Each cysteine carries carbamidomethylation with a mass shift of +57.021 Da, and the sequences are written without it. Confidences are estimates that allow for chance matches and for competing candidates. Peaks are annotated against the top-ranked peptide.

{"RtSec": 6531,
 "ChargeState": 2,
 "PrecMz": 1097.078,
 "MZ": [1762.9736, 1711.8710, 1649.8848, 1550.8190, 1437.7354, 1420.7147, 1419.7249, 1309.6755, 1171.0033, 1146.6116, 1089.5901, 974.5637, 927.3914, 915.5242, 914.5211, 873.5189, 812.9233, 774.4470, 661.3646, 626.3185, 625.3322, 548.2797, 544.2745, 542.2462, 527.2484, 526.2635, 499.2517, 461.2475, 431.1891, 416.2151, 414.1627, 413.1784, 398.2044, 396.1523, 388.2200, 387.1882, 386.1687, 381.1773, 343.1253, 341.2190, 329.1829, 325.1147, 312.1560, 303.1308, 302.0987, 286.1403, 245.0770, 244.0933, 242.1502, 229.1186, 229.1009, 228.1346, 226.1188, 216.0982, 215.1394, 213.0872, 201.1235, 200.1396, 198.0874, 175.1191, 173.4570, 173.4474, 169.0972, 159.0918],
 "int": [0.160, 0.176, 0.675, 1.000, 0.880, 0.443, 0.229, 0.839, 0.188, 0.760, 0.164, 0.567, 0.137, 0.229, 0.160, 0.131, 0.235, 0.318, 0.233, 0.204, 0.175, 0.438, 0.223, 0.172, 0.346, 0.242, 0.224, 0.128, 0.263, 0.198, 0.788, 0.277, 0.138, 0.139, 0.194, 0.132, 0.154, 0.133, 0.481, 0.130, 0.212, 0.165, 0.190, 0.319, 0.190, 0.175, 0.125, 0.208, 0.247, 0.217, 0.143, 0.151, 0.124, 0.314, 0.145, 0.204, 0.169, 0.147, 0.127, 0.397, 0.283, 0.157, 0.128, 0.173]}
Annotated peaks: y1 at 175.1191; y4 at 461.2475; y5 at 548.2797; y6 at 661.3646; y7 at 774.4470; y8 at 873.5189; y9 at 974.5637; y10 at 1089.5901; y11 at 1146.6116; y12 at 1309.6755; y13 at 1437.7354; y14 at 1550.8190; y15 at 1649.8848; y16 at 1762.9736; b2 at 216.0982; b3 at 303.1308; b5 at 431.1891; b6 at 544.2745; b14 at 1419.7249; y13-NH3 at 1420.7147; b2-H2O at 198.0874; b4-NH3 at 343.1253; b5-H2O at 413.1784; b5-NH3 at 414.1627; b6-H2O at 526.2635; b6-NH3 at 527.2484; b7-H2O at 625.3322; b7-NH3 at 626.3185; TV internal at 201.1235; IQ internal at 242.1502; SGAI internal at 329.1829; VIQ internal at 341.2190
ID: QSSGAIVIQYGDTVLLSTANR (high)
Modifications: none | Calculated mass: 2192.1437 Da | Explained intensity: 68% | Species: Fusobacterium nucleatum | Neutral mass: 2192.141 Da | Order not fixed by the main ion series: Q1-S2, G4-A5, T18-N20

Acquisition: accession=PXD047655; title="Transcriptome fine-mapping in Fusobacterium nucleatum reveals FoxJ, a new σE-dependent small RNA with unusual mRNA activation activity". The sample was obtained from Fusobacterium nucleatum subsp. nucleatum ATCC 23726. Sample conditions: strain: ATCC 23726; material: cells; genome: NZ_CP028109.1. Digestion of the proteins employed trypsin. Mass spectrometer Orbitrap Fusion, fragmentation HCD.